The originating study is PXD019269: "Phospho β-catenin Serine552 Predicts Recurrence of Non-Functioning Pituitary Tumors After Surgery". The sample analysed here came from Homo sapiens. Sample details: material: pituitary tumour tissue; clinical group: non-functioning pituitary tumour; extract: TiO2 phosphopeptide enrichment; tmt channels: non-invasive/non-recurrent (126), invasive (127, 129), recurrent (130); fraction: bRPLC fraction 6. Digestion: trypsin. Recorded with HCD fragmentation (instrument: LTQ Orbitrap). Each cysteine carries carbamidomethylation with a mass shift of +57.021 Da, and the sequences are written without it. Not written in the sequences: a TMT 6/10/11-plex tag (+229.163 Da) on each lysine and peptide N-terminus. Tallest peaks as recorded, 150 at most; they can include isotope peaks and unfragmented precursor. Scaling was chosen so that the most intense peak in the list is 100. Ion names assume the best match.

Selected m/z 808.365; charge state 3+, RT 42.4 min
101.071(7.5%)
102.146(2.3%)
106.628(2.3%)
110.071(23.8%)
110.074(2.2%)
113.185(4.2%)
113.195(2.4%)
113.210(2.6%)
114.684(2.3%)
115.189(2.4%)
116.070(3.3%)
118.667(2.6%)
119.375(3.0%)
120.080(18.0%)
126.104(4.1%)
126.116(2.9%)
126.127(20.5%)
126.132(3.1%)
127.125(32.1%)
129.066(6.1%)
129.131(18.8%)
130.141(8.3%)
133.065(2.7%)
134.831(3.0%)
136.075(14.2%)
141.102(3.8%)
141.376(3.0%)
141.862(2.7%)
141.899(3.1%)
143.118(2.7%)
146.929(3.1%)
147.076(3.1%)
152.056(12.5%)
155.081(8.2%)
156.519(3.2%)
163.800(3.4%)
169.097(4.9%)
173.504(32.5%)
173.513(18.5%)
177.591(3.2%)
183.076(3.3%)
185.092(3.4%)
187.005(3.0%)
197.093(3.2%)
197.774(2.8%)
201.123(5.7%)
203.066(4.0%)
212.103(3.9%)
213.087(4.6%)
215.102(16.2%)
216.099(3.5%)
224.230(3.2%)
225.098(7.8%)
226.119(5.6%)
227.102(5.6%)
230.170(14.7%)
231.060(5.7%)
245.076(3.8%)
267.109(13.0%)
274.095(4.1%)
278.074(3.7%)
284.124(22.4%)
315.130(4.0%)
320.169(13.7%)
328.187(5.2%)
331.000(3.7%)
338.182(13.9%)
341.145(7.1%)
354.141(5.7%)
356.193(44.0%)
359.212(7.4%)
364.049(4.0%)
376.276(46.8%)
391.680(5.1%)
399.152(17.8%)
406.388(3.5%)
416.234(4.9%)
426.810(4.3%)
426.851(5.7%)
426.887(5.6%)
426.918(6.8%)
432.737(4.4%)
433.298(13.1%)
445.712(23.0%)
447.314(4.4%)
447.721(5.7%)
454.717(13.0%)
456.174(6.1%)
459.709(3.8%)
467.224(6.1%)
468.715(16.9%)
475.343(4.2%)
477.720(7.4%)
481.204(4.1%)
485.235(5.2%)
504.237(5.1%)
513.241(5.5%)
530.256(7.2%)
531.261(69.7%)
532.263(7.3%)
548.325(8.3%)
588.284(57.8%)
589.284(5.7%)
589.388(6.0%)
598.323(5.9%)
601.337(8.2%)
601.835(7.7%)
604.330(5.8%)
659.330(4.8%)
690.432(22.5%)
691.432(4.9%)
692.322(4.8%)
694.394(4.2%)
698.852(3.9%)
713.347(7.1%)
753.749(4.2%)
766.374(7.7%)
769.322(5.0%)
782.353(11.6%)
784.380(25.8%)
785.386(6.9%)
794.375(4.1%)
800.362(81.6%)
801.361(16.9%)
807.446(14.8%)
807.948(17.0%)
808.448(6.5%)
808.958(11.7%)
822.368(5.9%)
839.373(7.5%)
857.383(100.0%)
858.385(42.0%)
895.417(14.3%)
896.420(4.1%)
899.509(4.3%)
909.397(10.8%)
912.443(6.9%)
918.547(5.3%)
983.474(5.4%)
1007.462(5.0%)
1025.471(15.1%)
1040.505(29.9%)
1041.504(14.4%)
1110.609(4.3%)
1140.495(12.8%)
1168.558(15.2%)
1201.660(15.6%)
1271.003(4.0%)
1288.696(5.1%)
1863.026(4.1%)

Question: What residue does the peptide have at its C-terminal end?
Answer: The residue is leucine or isoleucine (L/I).

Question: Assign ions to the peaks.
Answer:
ion	m/z
b7	857.383
b6	800.362
b3	531.261
b4	588.284
y3	356.193
b7 13C	858.385
reporter ion	127.125
y10	1040.505
y7	784.380
imm. H	110.071
internal PAD	284.124
reporter ion	126.127
reporter ion	129.131
internal PADD	399.152
b6 13C	801.361
y12	1168.558
b9	1025.471
whole tag	230.170
y10 13C	1041.504
y8-NH3	895.417
y3-H2O	338.182
internal EH	267.109
b10	1140.495
b6-H2O	782.353
y19-H2O 2+	909.397
reporter ion	130.141
internal GP	155.081
internal HS	225.098
y7-H2O	766.374
b7-H2O	839.373
imm. Q	101.071
b1	359.212
b3 13C	532.263
internal DGPA	341.145
y6	713.347
y8	912.443
y7 13C	785.386
y4-H2O	467.224
internal GA	129.066
internal PADDG	456.174
y5	598.323
b4 13C	589.284
y2-H2O	201.123
internal EHS	354.141
y8-H2O 2+	447.721
internal DD	231.060
internal GPA	226.119
y9	983.474
y4	485.235
b9-H2O	1007.462
b2	416.234
internal PA	169.097
internal PD	213.087
y8-NH3 13C	896.420
internal QAD	315.130
internal DD-CO	203.066
internal PA-CO	141.102
internal PD-CO	185.092
reporter ion	126.132
reporter ion	126.116

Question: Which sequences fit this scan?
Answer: EGDGPDGPADDGAGAQADLEHSL
How sure: firm, 99%
Other candidates: none in contention

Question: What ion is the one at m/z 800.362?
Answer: The identity of the m/z 800.362 peak is b6: the first 6 residues (EGDGPD), charge 1+.

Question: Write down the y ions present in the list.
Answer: y3, y4, y5, y6, y7, y8, y9, y10 and y12.

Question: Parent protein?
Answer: Pro-opiomelanocortin (POMC, P01189), residues 187 to 209.